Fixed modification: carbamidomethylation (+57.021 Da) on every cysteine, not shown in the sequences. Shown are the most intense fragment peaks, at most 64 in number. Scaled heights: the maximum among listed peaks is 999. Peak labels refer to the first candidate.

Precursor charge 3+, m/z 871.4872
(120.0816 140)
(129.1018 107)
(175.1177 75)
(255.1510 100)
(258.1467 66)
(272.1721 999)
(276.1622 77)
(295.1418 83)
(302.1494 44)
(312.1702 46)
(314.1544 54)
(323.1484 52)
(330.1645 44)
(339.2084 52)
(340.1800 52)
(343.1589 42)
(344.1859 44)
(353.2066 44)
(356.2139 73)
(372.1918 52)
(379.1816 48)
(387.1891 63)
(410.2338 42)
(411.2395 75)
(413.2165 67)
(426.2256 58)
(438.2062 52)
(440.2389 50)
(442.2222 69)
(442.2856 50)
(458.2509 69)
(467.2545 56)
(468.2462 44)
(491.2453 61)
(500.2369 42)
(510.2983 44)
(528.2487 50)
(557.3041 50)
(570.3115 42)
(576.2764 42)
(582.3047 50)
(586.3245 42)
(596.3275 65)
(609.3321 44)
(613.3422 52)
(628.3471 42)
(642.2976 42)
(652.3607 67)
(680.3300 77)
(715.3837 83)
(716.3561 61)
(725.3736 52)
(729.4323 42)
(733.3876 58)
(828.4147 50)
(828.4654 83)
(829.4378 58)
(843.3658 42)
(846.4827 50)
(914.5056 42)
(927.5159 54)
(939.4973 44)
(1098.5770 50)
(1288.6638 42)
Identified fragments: 120.0816 = imm(F), 175.1177 = y1, 258.1467 = int KE, 272.1721 = y2, 330.1645 = int ESI, 557.3041 = y5, 609.3321 = b11++, 628.3471 = y6, 715.3837 = y7, 716.3561 = b6-NH3, 733.3876 = b6, 828.4654 = y8, 829.4378 = b7-NH3, 846.4827 = b7, 927.5159 = y9, 1098.5770 = y11
Best hit: FKESIQINSGLLALGNVISALGDPR
Assignment confidence: 90%
Elemental formula: C116H194N32O36
Theoretical neutral mass: 2611.4334 Da

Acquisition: organism=Mus musculus. Sample conditions: material: testis; genotype: PRSS37-EGFP knock-in heterozygous; extract: anti-GFP immunoprecipitation. Peptides were produced with trypsin as the protease. Spectra from TripleTOF 5600.